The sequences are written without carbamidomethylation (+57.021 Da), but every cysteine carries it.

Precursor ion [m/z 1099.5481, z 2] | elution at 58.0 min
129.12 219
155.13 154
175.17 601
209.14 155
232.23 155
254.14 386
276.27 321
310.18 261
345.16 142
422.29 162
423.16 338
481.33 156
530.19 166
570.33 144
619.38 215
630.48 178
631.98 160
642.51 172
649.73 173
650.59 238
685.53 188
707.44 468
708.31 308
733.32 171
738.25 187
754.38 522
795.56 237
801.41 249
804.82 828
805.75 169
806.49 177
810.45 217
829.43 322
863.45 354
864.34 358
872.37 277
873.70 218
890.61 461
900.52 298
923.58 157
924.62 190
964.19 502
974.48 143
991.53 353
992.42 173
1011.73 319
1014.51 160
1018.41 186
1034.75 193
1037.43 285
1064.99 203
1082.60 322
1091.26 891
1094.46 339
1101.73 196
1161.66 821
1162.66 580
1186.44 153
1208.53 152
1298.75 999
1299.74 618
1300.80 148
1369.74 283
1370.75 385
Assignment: ASLFGDTHAHGIQGVHFFTR
Posterior probability: 0.99
Mass error: -0.0 ppm
Bonds covered: 16 of 19
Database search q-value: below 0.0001
From protein: methylmalonate-semialdehyde dehydrogenase (CoA acylating) (MSMEI_2387, I7FBH2)
Location: 454-473
Taxon: Mycolicibacterium smegmatis
Peak identities: 175.17 y1, 254.14 b3-H2O, 276.27 y2, 423.16 y3, 570.33 y4, 685.53 y12 2+, 707.44 y5, 754.38 y13 2+, 795.56 y14-H2O 2+, 801.41 a8, 804.82 y14 2+, 806.49 y6, 829.43 b8, 863.45 y7, 872.37 a9, 890.61 y16 2+, 900.52 b9, 964.19 y17 2+, 974.48 y8-NH3, 991.53 y8, 992.42 y8 iso1, 1037.43 b10, 1094.46 b11, 1161.66 y10, 1162.66 y10 iso1, 1298.75 y11, 1299.74 y11 iso1, 1369.74 y12

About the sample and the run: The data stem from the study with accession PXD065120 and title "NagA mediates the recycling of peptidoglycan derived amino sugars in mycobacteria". Material from Mycolicibacterium smegmatis was analysed. The sample: material: whole cells; medium: Middlebrook 7H9; time: mid-exponential phase (OD600 0.8); genotype: nagA deletion mutant. The protease used was trypsin. Spectra from Orbitrap Fusion. Fragment m/z values are accurate only to about 0.5.